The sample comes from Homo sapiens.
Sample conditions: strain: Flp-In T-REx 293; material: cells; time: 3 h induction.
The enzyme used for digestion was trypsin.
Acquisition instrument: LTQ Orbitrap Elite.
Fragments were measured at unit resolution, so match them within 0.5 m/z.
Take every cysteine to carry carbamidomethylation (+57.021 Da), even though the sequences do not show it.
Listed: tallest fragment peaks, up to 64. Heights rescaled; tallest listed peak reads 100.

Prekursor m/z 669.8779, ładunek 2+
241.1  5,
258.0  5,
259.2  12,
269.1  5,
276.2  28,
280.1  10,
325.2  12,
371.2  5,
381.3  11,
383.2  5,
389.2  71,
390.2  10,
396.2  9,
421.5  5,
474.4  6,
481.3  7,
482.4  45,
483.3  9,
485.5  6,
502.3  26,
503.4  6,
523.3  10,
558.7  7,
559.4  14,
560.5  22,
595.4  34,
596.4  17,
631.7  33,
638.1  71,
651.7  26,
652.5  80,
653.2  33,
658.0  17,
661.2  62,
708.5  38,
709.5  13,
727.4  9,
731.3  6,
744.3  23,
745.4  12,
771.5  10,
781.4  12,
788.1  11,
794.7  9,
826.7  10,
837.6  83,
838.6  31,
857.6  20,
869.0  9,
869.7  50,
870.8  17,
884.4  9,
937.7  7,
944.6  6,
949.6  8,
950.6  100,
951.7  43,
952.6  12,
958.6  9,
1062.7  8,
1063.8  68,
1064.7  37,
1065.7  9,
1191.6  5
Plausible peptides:
1. M(+15.99)QLLEIITTEK(+4.03) 0.99
PTMs: oxidation on M1 and a SILAC label on K11 | Share of listed intensity explained: 61% | Bond coverage: 9 of 10 | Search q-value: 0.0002 | Organism: Homo sapiens | Measured neutral mass: 1337.741 Da | Residues whose order the peaks leave open: E10-K11
Annotation: y8 at 950.6, y7 at 837.6, b3 at 389.2, y9 at 1063.8, precursor-18^2 at 661.2, y4 at 482.4, y8 13C at 951.7, y6 at 708.5, y9 13C at 1064.7, y5 at 595.4, y7 13C at 838.6, b2 at 276.2, b4 at 502.3, b6 at 744.3, b7 at 857.6, y5 13C at 596.4, y6 13C at 709.5, b2-17 at 259.2, b6 13C at 745.4, y3 at 381.3, b3 13C at 390.2, y2 at 280.1, b8 at 958.6, y4 13C at 483.3, b6-17 at 727.4, b4 13C at 503.4, b4-17 at 485.5, a4 at 474.4, b3-18 at 371.2, b2-18 at 258.0, y10 at 1191.6